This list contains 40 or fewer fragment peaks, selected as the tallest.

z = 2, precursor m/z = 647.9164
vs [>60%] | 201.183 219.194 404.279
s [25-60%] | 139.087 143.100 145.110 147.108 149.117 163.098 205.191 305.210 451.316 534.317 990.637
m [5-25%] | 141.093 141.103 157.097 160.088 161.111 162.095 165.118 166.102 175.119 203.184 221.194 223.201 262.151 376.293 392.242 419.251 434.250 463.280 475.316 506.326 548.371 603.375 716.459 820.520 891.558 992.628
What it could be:
- [iTRAQ8plex]-VAGALQK[iTRAQ8plex]	99%
Precursor error: -3.7 ppm
Explained intensity: 21%
Protein match: Charged multivesicular body protein 3 (A0A3Q1GNA8)
Species: Acanthochromis polyacanthus
Observed mass: 1293.818 Da
Residues whose order the peaks leave open: G3-A4
Ion assignments:
305.210 → intact tag
404.279 → b1
451.316 → y1
475.316 → b2
603.375 → b4
716.459 → b5
820.520 → y5
891.558 → y6

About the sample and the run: Organism: Acanthochromis polyacanthus. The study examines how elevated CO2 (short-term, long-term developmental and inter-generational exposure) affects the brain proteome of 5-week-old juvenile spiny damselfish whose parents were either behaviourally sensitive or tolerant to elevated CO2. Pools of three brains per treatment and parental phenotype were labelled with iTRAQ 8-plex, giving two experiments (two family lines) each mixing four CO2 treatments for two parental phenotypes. The sample: material: whole brain; time: juvenile, 5 weeks old; extract: protein, tryptic peptides, SCX fractionated; mixed channels: control and elevated CO2 (short-term, long-term, inter-generational) for sensitive and tolerant parental phenotypes. Proteins were digested with trypsin. The instrument was Q Exactive HF.